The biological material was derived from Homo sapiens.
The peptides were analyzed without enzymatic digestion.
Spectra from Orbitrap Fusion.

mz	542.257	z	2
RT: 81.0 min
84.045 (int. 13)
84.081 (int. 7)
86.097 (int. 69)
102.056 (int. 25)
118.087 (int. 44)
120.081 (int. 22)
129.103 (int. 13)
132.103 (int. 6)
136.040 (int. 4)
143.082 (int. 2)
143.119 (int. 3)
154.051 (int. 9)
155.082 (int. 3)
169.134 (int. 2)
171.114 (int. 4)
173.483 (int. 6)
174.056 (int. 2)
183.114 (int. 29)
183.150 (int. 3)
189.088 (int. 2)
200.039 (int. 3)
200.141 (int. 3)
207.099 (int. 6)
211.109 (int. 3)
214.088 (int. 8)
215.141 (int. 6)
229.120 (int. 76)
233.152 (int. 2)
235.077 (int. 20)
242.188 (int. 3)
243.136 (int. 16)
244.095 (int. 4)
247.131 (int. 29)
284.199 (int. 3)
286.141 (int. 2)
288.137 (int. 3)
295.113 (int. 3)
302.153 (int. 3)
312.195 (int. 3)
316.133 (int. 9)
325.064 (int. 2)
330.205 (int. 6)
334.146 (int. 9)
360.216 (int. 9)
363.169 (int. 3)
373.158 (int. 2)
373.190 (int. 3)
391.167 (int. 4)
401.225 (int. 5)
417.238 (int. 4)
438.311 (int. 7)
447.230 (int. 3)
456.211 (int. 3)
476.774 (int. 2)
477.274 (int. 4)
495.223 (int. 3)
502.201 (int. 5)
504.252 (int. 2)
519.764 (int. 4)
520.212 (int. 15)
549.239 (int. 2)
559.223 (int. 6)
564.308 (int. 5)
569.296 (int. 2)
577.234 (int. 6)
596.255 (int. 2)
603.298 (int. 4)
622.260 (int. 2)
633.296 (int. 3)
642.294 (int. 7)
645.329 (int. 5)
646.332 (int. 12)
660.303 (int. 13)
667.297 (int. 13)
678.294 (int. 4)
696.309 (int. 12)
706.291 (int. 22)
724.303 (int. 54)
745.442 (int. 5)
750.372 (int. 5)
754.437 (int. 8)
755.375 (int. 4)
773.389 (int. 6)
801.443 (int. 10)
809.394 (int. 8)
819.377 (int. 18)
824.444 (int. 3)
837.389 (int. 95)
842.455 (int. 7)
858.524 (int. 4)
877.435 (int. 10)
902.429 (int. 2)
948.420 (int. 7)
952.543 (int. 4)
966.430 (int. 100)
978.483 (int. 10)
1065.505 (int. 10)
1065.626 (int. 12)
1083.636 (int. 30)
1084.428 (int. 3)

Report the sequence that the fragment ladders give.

The precursor's neutral mass is 1082.499 Da, given m/z 542.257 and charge 2+.

y ions, from the C-terminus, starting at water plus a proton (19.018):
y1 118.087: +99.069 = V
y2 247.131: +129.044 = E
y3 360.216: +113.085 = L/I
y5 564.308: +204.092 = a gap consistent with F + G
y? 750.372: +186.064 = a gap consistent with W, or A + D, or E + G
From the final y ion to the whole peptide (MH+): 333.13 = a gap consistent with F + W

Start at 1.007 (a proton) and follow the b series from the N-terminus:
b2 235.077: +234.070 = a gap consistent with M(+15.99) + S
b3 334.146: +99.069 = V
b4 391.167: +57.021 = G
b5 520.212: +129.045 = E
b6 577.234: +57.022 = G
b7 724.303: +147.069 = F
b8 837.389: +113.086 = L/I
b9 966.430: +129.041 = E
Difference between MH+ less water and the last b ion: 99.07 = V

What the steps support is <234.070>VGEGFLEV; they leave the rest open. L is written for L/I.

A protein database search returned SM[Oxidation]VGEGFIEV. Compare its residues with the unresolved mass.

234.070 Da is SM[Oxidation], whose residues add up to 234.067.
Calculated mass 1082.495 Da; observed 1082.499 Da.

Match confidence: 99%
Fragment matches:
- 84.045: immonium E-18
- 86.097: immonium L/I
- 102.056: immonium E
- 118.087: y1
- 120.081: immonium F
- 215.141: internal-IE-28
- 229.120: y2-18
- 235.077: b2
- 243.136: internal-IE
- 244.095: internal-GEG
- 247.131: y2
- 286.141: internal-VGE
- 316.133: b3-18
- 334.146: b3
- 360.216: y3
- 373.158: b4-18
- 391.167: b4
- 447.230: internal-EGFI
- 456.211: b5-64
- 502.201: b5-18
- 520.212: b5
- 549.239: a6
- 559.223: b6-18
- 564.308: y5
- 577.234: b6
- 660.303: b7-64
- 696.309: a7
- 706.291: b7-18
- 724.303: b7
- 750.372: y7
- 773.389: b8-64
- 809.394: a8
- 819.377: b8-18
- 837.389: b8
- 902.429: b9-64
- 948.420: b9-18
- 966.430: b9